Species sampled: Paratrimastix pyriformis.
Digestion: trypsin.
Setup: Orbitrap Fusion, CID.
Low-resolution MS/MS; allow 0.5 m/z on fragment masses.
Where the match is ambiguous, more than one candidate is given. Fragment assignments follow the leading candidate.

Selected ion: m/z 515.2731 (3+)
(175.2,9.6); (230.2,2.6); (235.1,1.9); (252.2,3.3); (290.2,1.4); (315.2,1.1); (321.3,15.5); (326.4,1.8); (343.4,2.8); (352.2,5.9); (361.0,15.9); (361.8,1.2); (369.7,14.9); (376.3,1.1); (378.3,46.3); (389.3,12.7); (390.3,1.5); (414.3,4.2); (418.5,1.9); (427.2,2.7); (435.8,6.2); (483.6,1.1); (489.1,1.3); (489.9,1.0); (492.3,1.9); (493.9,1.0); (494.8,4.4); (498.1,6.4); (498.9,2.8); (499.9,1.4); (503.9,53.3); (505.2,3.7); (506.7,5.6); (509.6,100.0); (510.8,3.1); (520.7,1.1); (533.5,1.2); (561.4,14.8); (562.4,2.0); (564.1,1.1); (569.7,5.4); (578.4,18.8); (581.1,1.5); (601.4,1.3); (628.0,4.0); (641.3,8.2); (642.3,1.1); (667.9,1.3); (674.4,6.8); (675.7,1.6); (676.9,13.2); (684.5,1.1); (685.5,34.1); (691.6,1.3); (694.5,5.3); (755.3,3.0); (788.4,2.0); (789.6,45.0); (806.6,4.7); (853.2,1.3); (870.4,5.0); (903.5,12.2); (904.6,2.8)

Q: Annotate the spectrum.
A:
175.2,y1
321.3,y5^2
343.4,b1
378.3,y6^2
389.3,y3
390.3,y3+i
414.3,b2
435.8,y7^2
509.6,p-H2O^3
561.4,b3
562.4,b3+i
578.4,b8^2
628.0,b9^2
641.3,y5
642.3,y5+i
674.4,b4
685.5,b10^2
755.3,y6
789.6,b5
870.4,y7
903.5,b6
904.6,b6+i

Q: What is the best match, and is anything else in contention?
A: [TMT6plex]-IAFLDNHDVDR
Probability correct: 0.99

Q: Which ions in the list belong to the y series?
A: y1, y3, y5, y6 and y7.

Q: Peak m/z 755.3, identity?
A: It is y6 at m/z 755.3: the last 6 residues (NHDVDR), charge 1+.

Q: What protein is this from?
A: Glycosyl hydrolase family 13 catalytic domain-containing protein (PAPYR_4245, A0ABQ8UKV8), residues 473 to 483; it is shared, with other genes numbering 3.